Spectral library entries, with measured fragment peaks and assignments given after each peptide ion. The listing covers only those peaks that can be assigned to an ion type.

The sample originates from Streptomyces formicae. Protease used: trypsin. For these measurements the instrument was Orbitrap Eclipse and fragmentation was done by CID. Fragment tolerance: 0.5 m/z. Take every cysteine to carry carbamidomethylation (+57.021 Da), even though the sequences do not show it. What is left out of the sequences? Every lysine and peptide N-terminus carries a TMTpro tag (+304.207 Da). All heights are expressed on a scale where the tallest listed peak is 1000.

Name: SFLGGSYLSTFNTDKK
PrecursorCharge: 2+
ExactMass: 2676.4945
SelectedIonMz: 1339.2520
productMz: [539.22, 652.43, 709.41, 766.41, 853.53, 883.63, 884.58, 998.59, 1016.56, 1099.75, 1114.08, 1129.66, 1130.66, 1143.61, 1213.78, 1214.71, 1216.68, 1299.63, 1317.70, 1360.81, 1446.78, 1461.91, 1462.85, 1548.91, 1549.88, 1578.80, 1579.72, 1661.98, 1679.84, 1776.92, 1794.89, 1795.92, 1825.05, 1912.03, 1969.03]
abundance: [86, 180, 86, 79, 135, 1000, 115, 290, 310, 231, 122, 554, 110, 128, 376, 86, 292, 177, 111, 203, 168, 366, 87, 751, 188, 161, 81, 314, 120, 99, 955, 303, 180, 90, 116]
ion: ["b2", "b3", "b4", "b5", "b6", "y2", "y2 M+1", "b7-H2O or y3", "b7", "y4", "b15++", "b8", "b8 M+1", "y15++", "y5", "y5 M+1", "b9", "b10-H2O", "b10", "y6", "b11-H2O", "y7", "y7 M+1", "y8", "y8 M+1", "b12", "b12 M+1", "y9", "b13", "b14-H2O", "b14", "b14 M+1", "y10", "y11", "y12"]
How sure: 99%

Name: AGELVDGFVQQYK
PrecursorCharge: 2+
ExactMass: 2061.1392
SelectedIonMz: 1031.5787
productMz: [451.35, 562.32, 614.40, 675.43, 742.40, 774.52, 853.54, 870.47, 889.50, 890.45, 969.56, 1093.60, 1173.66, 1192.65, 1288.67, 1320.72, 1387.76, 1448.80, 1500.84, 1611.81, 1686.93]
abundance: [191, 178, 227, 224, 125, 326, 94, 260, 950, 161, 267, 264, 1000, 351, 427, 247, 265, 211, 170, 248, 199]
ion: ["y1", "b3", "y2", "b4", "y3", "b5", "y4-NH3", "y4", "b6", "b6 M+1", "y5", "b8", "y7", "b9", "y8", "b10", "y9", "b11", "y10", "b12", "y12"]
How sure: 99%

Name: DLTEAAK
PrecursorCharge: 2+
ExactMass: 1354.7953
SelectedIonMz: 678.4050
productMz: [420.23, 451.29, 522.34, 533.35, 593.46, 634.40, 669.41, 722.42, 763.42, 823.46, 834.49, 905.45, 936.61]
abundance: [739, 552, 443, 356, 613, 458, 574, 346, 635, 473, 436, 537, 1000]
ion: ["b1", "y1", "y2", "b2", "y3", "b3", "prec-H2O++", "y4", "b4", "y5", "b5", "b6", "y6"]
How sure: 99%

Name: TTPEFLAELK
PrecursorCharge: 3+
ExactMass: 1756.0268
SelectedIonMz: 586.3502
productMz: [440.73, 451.29, 452.31, 497.77, 532.75, 564.39, 577.72, 597.81, 653.85, 693.39, 880.46, 881.36]
abundance: [173, 1000, 318, 211, 426, 299, 176, 492, 502, 138, 123, 64]
ion: ["b5++", "y1", "y1 M+1", "b6++", "b7++", "y2", "y7++", "b8++", "b9++", "y3", "b5", "b5 M+1"]
How sure: 99%